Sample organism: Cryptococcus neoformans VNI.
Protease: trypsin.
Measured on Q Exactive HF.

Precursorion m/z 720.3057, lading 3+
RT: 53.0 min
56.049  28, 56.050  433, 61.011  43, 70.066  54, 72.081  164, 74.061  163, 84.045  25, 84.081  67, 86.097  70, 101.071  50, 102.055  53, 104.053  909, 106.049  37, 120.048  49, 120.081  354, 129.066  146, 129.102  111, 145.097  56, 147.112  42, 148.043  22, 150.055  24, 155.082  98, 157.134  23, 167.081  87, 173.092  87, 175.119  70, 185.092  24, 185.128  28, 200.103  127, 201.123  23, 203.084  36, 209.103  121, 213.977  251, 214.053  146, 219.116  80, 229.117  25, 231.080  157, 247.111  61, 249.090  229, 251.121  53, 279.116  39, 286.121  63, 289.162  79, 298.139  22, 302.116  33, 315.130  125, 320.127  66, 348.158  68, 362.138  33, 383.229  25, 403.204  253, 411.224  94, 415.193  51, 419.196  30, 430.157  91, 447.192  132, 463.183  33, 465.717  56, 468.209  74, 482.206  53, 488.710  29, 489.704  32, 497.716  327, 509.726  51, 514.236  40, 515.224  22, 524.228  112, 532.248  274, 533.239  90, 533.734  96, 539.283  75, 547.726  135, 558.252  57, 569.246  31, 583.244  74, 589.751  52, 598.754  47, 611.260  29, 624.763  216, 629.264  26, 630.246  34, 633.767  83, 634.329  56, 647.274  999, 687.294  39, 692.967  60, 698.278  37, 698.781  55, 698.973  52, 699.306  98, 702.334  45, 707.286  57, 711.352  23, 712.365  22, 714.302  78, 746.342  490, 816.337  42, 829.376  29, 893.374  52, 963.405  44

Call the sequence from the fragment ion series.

The uncharged mass of the precursor at m/z 720.3057 (3+) is 2157.895 Da.

Beginning at water plus a proton (19.018), read the y ions from the C-terminus:
y1 175.119: +156.101 = R
y2 289.162: +114.043 = N
y3 403.204: +114.042 = N
y4 532.248: +129.044 = E
y5 647.274: +115.026 = D
y6 746.342: +99.068 = V
y7 893.374: +147.032 = M(+15.99)
Whole peptide (MH+) minus the last y ion: 1265.53 = an unassigned stretch

b ladder (N-terminus first), start = proton (1.007):
b 129.066: +128.059 = tentatively Q, or A + G, order unknown
b 200.103: +71.037 = A
b 315.130: +115.027 = D
b 430.157: +115.027 = D
b 558.252: +128.095 = K
b 687.294: +129.042 = E
b 816.337: +129.043 = E
b 963.405: +147.068 = F

Between the cleavages of b 963.405 and y 893.374, by the precursor mass: 303.13 = tentatively M(+15.99) + R, order unknown

Sequence with mass gaps: [gap 128.059]ADDKEEF[gap 303.13]M(+15.99)VDENNR.

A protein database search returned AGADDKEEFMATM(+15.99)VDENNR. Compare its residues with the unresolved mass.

128.059 = AG (calculated 128.059)
303.13 = MAT (calculated 303.125)
Whole peptide: calculated 2157.894 Da, measured 2157.895.

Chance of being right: 99%
Labelled peaks: y5 (647.274); Imm-M (104.053); y6 (746.342); Imm-F (120.081); y8(2+) (497.716); y4 (532.248); y3 (403.204); internal-TM(+15.99) (249.090); b12-18(2+) (624.763); Imm-V (72.081); Imm-T (74.061); internal-TM(+15.99)-18 (231.080); b2 (129.066); b10(2+) (547.726); y7(2+) (447.192); b3 (200.103); b4 (315.130); y9-18(2+) (524.228); p-64(3+)+i (699.306); internal-AT-18 (155.082); b5 (430.157); y9(2+) (533.239); internal-AT (173.092); b12(2+) (633.767); internal-M(+15.99)V-28 (219.116); y2 (289.162); p-18(3+) (714.302); b11(2+) (583.244); y1 (175.119); internal-TM(+15.99)V (348.158); Imm-K-17 (84.081); internal-ATM(+15.99) (320.127); internal-M(+15.99)V (247.111); b13(2+) (707.286); b6 (558.252); internal-AT-28 (145.097); y8-64(2+) (465.717); b13-18(2+)+i (698.781); internal-FM-28 (251.121); b9(2+) (482.206); Imm-E (102.055); p-64(3+) (698.973); y10-18(2+) (589.751); y7 (893.374); y7-64(2+) (415.193); a2 (101.071); y10(2+) (598.754); b9 (963.405); b8 (816.337); y4-18 (514.236); b7 (687.294); internal-FM (279.116); b13-18(2+) (698.278); internal-MA (203.084); y5-17 (630.246); internal-M(+15.99)VD (362.138); internal-ATM(+15.99)-18 (302.116); internal-TM(+15.99)VD (463.183); internal-ATM(+15.99)V (419.196); y8-18(2+) (488.710); y7-64 (829.376); y5-18 (629.264); Imm-E-18 (84.045); y4-17 (515.224)